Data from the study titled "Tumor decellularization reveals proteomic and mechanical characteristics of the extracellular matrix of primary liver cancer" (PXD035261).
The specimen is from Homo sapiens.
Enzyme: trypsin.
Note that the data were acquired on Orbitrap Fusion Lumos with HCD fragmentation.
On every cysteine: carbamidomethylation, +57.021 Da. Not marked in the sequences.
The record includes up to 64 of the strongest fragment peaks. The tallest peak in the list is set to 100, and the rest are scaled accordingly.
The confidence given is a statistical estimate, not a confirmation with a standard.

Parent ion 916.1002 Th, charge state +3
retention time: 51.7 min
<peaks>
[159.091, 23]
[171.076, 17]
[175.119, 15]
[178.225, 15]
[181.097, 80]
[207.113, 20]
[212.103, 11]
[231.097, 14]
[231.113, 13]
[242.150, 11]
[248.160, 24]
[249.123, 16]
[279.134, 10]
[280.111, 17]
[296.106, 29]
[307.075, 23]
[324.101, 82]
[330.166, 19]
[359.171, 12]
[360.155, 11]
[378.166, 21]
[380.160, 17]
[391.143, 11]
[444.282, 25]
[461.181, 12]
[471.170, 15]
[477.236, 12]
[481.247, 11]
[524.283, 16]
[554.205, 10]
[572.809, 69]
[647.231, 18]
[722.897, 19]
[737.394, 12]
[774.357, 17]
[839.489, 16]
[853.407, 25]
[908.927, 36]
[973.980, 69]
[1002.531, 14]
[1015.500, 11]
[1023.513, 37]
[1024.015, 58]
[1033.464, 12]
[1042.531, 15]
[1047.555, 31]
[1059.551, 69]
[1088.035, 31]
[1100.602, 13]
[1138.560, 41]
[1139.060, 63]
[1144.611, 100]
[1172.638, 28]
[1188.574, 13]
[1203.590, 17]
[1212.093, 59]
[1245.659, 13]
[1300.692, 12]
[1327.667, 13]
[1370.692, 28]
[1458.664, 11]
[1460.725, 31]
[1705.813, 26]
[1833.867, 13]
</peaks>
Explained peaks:
internal NP 212.103
internal TE 231.097
internal FT-H2O 231.113
internal LQ 242.150
y2 248.160
internal FT 249.123
a2 296.106
b2 324.101
internal TEV 330.166
internal FTE-H2O 360.155
internal FTE 378.166
y4 444.282
b3 471.170
internal FTEV 477.236
b4-H2O 554.205
y15++ 853.407
y16-NH3++ 908.927
y17++ 973.980
y9 1002.531
y18++ 1023.513
y18++ iso1 1024.015
y10-NH3 1042.531
y10 1059.551
y19++ 1088.035
y20++ 1138.560
y20++ iso1 1139.060
y11 1172.638
y21-NH3++ 1203.590
y21++ 1212.093
y12 1300.692
y13 1460.725
y15 1705.813
y16 1833.867
Match: YCFTEVLQNMCQIGSSNRNPVTK
Confidence: very strong, 99%
Modified residues: only the fixed ones | Elemental formula: C115H184N34O38S3 | Monoisotopic mass: 2745.2673 Da | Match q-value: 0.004 | From protein: Fibrillin-1 (FBN1, P35555) | Location: 2338-2360 | Neutral mass: 2745.279 Da | Peptide ends: one end was not made by the enzyme